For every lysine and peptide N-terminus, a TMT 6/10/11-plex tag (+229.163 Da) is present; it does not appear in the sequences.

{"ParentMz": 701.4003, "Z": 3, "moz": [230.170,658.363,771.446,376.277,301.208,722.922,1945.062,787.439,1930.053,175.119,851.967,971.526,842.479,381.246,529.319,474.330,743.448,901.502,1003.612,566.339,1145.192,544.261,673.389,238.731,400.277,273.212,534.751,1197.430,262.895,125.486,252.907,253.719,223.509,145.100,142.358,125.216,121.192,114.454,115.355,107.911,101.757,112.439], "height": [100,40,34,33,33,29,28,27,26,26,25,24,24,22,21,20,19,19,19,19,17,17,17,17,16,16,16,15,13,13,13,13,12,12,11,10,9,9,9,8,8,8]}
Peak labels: y1 175.119, tag ion 230.170, a1 273.212, b1 301.208, y4 2+ 381.246, b2 400.277, b3 529.319, y7 2+ 566.339, b4 658.363, y10 2+ 722.922, a5 743.448, b5 771.446, y11 2+ 787.439, b6 842.479, y12 2+ 851.967, y13 2+ 901.502, b7 971.526, y6 1003.612
Best candidate: AVEELAEQLEQTKR [99%]
Modified residues: only the fixed ones
Chemical formula: C85[13C]8H158N22[15N]2O30
Calculated monoisotopic mass: 2101.1785 Da
Precursor mass error: +0.3 ppm
Intensity explained: 59%
Cleavages seen: 10 of 13
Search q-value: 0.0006
Protein's organism: Canis lupus

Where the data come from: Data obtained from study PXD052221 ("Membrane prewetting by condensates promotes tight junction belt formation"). This sample is of Canis lupus familiaris origin. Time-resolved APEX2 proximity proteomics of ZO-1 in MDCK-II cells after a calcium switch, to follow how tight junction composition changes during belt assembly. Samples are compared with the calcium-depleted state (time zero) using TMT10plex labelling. Sample details: strain: MDCK-II. Digestion: trypsin. Spectra from Orbitrap Fusion Lumos.